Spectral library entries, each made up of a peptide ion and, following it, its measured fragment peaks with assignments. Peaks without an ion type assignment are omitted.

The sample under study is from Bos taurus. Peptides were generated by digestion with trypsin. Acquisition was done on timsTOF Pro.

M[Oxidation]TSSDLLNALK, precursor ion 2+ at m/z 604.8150
318.11 : 6 [b3-H2O]; 331.23 : 3 [y3]; 445.28 : 9 [y4]; 522.79 : 4 [y10-NH3(2+)]; 538.18 : 3 [b5]; 558.36 : 8 [y5]; 671.44 : 5 [y6]; 786.47 : 4 [y7]; 873.51 : 21 [y8]; 960.54 : 42 [y9]
1043.56 : 3 [y10-H2O]; 1061.59 : 6 [y10]; 1208.62 : 100 [precursor]
Conf.: 99%